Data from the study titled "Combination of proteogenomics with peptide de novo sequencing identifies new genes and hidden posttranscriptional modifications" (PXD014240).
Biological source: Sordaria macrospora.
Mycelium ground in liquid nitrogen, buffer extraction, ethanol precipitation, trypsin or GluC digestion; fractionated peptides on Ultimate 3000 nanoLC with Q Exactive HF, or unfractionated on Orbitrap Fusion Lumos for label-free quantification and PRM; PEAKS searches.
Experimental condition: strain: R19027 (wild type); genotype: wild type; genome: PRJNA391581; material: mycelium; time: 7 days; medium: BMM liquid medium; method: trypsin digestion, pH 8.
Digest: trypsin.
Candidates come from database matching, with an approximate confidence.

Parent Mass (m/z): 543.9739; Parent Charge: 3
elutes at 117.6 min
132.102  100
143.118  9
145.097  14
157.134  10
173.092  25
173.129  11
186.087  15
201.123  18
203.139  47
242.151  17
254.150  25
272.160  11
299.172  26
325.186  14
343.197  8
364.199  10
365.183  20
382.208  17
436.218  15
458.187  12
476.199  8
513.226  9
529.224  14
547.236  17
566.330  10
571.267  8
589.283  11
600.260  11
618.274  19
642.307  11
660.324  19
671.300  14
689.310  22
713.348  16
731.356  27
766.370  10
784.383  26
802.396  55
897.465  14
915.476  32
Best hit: ISSETAAAALLQGLTAL, 0.99
Explained intensity: 69%
Cleavages seen: 8 of 16
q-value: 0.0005
From protein: Probable quinone oxidoreductase (SMACR_01165, A0A8S8ZBI7)
Protein positions: 120-136
Protein's organism: Sordaria macrospora
Measured neutral mass: 1628.900 Da
Termini: one end was not made by the enzyme
Fragment assignments:
132.10,y1
203.14,y2
201.12,b2
589.28,b6
660.32,b7
731.36,b8
802.40,b9
915.48,b10
571.27,b6-H2O
642.31,b7-H2O
713.35,b8-H2O
784.38,b9-H2O
897.47,b10-H2O
173.13,a2
145.10,int. TA-CO
173.09,int. TA
186.09,int. QG
242.15,int. LQ
254.15,int. GLT-H2O
272.16,int. GLT
299.17,int. LQG
343.20,int. GLTA